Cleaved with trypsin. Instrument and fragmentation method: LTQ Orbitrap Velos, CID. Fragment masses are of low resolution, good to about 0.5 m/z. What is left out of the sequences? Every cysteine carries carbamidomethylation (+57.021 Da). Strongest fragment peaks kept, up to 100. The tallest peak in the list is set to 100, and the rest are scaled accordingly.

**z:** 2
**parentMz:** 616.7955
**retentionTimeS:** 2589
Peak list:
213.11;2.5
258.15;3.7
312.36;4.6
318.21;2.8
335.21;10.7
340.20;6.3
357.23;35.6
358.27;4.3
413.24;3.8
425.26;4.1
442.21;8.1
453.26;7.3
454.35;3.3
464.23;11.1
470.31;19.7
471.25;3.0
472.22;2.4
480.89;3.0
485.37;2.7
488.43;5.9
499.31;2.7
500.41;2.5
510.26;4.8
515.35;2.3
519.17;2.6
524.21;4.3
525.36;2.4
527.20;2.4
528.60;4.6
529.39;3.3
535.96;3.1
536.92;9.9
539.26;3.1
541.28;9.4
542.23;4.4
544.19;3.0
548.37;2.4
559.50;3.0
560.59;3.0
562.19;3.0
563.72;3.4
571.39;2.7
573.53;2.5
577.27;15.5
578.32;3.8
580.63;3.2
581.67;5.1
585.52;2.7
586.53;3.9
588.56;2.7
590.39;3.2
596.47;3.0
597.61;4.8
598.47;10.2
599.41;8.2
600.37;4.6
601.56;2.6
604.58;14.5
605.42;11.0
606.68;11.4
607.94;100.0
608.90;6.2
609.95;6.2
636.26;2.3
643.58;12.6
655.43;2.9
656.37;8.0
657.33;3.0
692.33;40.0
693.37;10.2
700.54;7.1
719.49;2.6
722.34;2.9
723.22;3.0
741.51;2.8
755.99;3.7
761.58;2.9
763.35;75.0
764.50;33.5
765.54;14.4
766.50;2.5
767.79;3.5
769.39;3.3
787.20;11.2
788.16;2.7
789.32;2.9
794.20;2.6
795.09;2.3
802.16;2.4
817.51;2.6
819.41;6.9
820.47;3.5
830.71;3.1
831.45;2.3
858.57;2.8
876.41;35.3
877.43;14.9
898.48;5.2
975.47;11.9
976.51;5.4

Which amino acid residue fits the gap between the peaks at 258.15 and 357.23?
The gap comes to 99.08. The residue that fits is valine (V), residue mass 99.07.

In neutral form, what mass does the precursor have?
Result 1231.576 Da; calc: (m/z − 1.00728) × 2.

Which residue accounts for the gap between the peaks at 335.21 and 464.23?
Spacing 129.02 -> glutamate (E), residue mass 129.04.

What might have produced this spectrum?
CPVLADIECR [secure, 99%]

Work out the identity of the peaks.
mz,ion
335.21,y(2)
464.23,y(3)
577.27,y(4)
692.33,y(5)
763.35,y(6)
876.41,y(7)
975.47,y(8)
536.92,y(9)^2
258.15,b(2)
357.23,b(3)
470.31,b(4)
541.28,b(5)
656.37,b(6)
769.39,b(7)
898.48,b(8)
442.21,a(4)
607.94,precursor-18^2
358.27,b(3)+i
471.25,b(4)+i
542.23,b(5)+i
578.32,y(4)+i
657.33,b(6)+i
693.37,y(5)+i
764.50,y(6)+i
877.43,y(7)+i
976.51,y(8)+i

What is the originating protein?
Mucin-5B (MUC5B, Q9HC84), residues 1372 to 1381.